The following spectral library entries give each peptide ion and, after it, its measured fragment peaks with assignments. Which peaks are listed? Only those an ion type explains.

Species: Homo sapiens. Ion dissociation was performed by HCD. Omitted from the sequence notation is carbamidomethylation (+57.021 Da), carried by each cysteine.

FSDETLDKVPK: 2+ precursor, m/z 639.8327
120.081;100 <F immonium>
129.102;25 <y1-H2O>
130.086;6 <y1-NH3>
147.113;15 <y1>
203.066;8 <internal-SD>
207.113;37 <a2>
226.155;16 <y2-H2O>
235.108;16 <b2>
244.129;14 <internal-DK>
244.165;84 <y2>
245.077;9 <internal-DE>
328.114;7 <internal-DET-H2O>
332.108;7 <internal-SDE>
332.124;10 <b3-H2O>
343.234;9 <y3>
346.124;10 <internal-DET>
350.134;11 <b3>
357.213;7 <internal-LDK>
456.283;9 <internal-LDKV>
458.261;9 <internal-TLDK>
471.329;8 <y4>
522.781;6 <y9 2+>
566.297;11 <y10 2+>
586.355;10 <y5>
699.439;11 <y6>
800.487;14 <y7>
929.531;6 <y8>
1035.497;15 <b9>
1044.556;15 <y9>
1131.589;12 <y10>
Confidence: 99%

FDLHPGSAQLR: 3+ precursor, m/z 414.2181
110.072;27 <H immonium>
120.081;90 <F immonium>
155.082;3 <internal-PG>
175.119;6 <y1>
223.156;6 <internal-LH-CO>
235.106;10 <a2>
251.151;40 <internal-LH>
263.103;8 <b2>
288.204;4 <y2>
364.707;10 <y7 2+>
366.178;29 <internal-DLH>
416.263;5 <y3>
424.230;4 <y8-H2O 2+>
433.237;5 <y8 2+>
485.251;8 <a4>
487.301;5 <y4>
489.780;3 <y9 2+>
513.246;4 <b4>
547.292;14 <y10 2+>
574.332;9 <y5>
631.353;18 <y6>
728.406;100 <y7>
Confidence: 99%

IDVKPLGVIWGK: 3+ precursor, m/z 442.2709
129.102;100 <y1-H2O>
130.087;3 <y1-NH3>
147.113;6 <y1>
159.092;9 <W immonium>
187.108;9 <y2-NH3>
201.124;8 <a2>
204.135;17 <y2>
228.171;6 <internal-VK>
229.118;8 <b2>
268.166;2 <b5-H2O 2+>
367.233;10 <internal-PLGV>
390.213;23 <y3>
435.264;10 <y8 2+>
480.319;9 <internal-PLGVI>
490.800;2 <y9-NH3 2+>
499.312;7 <y9 2+>
503.298;14 <y4>
606.360;7 <y11 2+>
659.386;10 <y6>
723.431;6 <b7>
772.468;5 <y7>
822.509;3 <b8>
869.523;49 <y8>
Confidence: 99%

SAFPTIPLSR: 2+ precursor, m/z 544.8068
120.081;57 <F immonium>
131.082;5 <a2>
159.076;9 <b2>
171.113;4 <internal-PT-CO>
175.119;3 <y1>
181.097;9 <internal-PT-H2O>
199.107;11 <internal-PT>
201.122;6 <internal-LS>
217.133;3 <internal-FP-CO>
245.128;5 <internal-FP>
294.180;8 <internal-PTI-H2O>
306.145;5 <b3>
312.191;1 <internal-PTI>
346.175;2 <internal-FPT>
392.238;35 <y7 2+>
455.263;5 <y4-NH3>
465.770;8 <y8 2+>
472.286;58 <y4>
585.368;15 <y5>
668.407;1 <y6-H2O>
686.417;25 <y6>
765.460;5 <y7-H2O>
783.469;100 <y7>
930.538;4 <y8>
Confidence: 99%